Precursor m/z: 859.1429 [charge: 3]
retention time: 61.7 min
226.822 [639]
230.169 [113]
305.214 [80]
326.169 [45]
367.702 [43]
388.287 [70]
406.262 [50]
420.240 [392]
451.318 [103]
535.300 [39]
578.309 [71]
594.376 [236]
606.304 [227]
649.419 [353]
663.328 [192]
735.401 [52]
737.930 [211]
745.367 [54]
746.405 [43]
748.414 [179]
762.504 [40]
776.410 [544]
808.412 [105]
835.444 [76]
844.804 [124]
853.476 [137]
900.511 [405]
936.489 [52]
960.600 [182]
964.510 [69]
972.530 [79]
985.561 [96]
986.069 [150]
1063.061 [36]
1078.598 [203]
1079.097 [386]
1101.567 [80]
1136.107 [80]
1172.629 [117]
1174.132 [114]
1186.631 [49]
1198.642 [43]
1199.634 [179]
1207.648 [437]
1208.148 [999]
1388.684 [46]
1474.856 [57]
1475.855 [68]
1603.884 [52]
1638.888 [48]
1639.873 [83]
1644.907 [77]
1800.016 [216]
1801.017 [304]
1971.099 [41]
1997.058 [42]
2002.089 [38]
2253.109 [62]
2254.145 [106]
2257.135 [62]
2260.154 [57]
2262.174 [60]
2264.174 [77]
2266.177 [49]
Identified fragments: b5 = 776.410 | y14++ = 900.511 | b1 = 420.240 | y18++ 13C = 1079.097 | y3 = 649.419 | y14 13C = 1801.017 | y8++ = 594.376 | b3 = 606.304 | y14 = 1800.016 | y11++ = 737.930 | y18++ = 1078.598 | b4 = 663.328 | y6 = 960.600 | a5 = 748.414 | y16++ 13C = 986.069 | p-NH3+++ = 853.476 | b13++ = 808.412 | y1 = 451.318 | y16++ = 985.561 | b8 = 1101.567 | intact tag = 305.214 | b7 = 972.530 | a3 = 578.309 | y11 13C = 1475.855 | y11 = 1474.856 | y12 = 1603.884 | b11 = 1388.684 | internal PVE = 326.169 | y4 = 762.504 | b18++ = 1063.061
Top hit: (+304.21)-DGEGLPVEGTEARPTLPTK(+304.21) [99%]
Modifications: a TMTpro tag on the N-terminus and a TMTpro tag on K19
Calculated mass: 2574.4150 Da
Precursor error: -3.2 ppm
Matched intensity: 55%
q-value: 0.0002
Protein's organism: Bdellovibrio bacteriovorus
Measured neutral mass: 2574.407 Da
Residues whose order the peaks leave open: G2-E3, P6-V7, G9-E11, A12-R13, P14-T15, P17-T18

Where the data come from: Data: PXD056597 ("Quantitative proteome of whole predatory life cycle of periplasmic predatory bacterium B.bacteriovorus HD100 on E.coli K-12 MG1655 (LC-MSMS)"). The specimen is from Bdellovibrio bacteriovorus HD100. Recorded for this sample: strain: HD100 and K-12 MG1655; material: cell pellet; genotype: wild type; medium: Ca/HEPES buffer. Proteins were cut into peptides with trypsin. Note that the instrument was Orbitrap Fusion Lumos.